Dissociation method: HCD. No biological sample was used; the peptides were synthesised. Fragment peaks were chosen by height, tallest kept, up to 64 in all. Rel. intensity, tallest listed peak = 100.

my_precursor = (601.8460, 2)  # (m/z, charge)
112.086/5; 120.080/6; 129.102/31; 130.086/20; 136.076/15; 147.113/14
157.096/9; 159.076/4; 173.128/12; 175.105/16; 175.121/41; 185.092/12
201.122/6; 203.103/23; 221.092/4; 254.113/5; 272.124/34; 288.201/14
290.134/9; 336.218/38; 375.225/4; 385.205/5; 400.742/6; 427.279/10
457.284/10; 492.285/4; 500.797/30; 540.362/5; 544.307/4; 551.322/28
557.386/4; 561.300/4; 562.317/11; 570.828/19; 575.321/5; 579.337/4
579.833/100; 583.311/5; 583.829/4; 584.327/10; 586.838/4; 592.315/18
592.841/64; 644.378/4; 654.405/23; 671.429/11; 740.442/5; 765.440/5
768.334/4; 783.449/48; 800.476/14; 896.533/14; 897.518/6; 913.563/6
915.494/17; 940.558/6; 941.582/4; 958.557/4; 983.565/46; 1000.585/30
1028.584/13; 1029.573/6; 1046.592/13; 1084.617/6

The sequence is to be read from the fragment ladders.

The 2+ precursor ion, m/z 601.8460, has neutral mass 1201.677 Da.

With water plus a proton (19.018) as the starting point, the y ladder from the C-terminus reads:
y1 175.121: +156.103 = R
y2 288.201: +113.080 = L/I
y4 557.386: +269.185 = a gap that fits L/I + R (order open)
y5 671.429: +114.043 = N
y6 800.476: +129.047 = E
y7 913.563: +113.087 = L/I
y8 1000.585: +87.022 = S
The last y ion falls 202.10 short of MH+, which corresponds to a mass that would fit T + T

b series, read from the N-terminus, starting from a proton (1.007):
b2 203.103: +202.096 = a gap that fits A + M, or T + T (order open)
b3 290.134: +87.031 = S
b? 915.494: +625.360 = a gap of unknown composition
b? 1028.584: +113.090 = L/I
From the last b ion to the whole peptide (MH+, less water): 156.09 = R

Combined: [202.096 Da]SLEN[269.185 Da]LR. These steps give only the mass of each gap. Read L as L or I.

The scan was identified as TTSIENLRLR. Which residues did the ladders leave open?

TT weighs 202.095, for the gap of 202.096.
LR weighs 269.185, for the gap of 269.185.
Total: 1201.678 Da calculated, 1201.677 Da from the precursor.

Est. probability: 99%
Assigned peaks: 112.086 [imm(R-NH3)], 173.128 [internal SI-CO], 175.105 [a2], 175.121 [y1], 185.092 [b2-H2O], 201.122 [internal SI], 203.103 [b2], 272.124 [b3-H2O], 288.201 [y2], 290.134 [b3], 336.218 [y5 2+], 385.205 [b4-H2O], 400.742 [y6 2+], 427.279 [y3-NH3], 457.284 [y7 2+], 492.285 [y8-NH3 2+], 500.797 [y8 2+], 540.362 [y4-NH3], 551.322 [y9 2+], 557.386 [y4], 592.841 [prec-H2O 2+], 654.405 [y5-NH3], 671.429 [y5], 783.449 [y6-NH3], 800.476 [y6], 896.533 [y7-NH3], 913.563 [y7], 915.494 [b8], 983.565 [y8-NH3], 1000.585 [y8], 1028.584 [b9], 1084.617 [y9-NH3]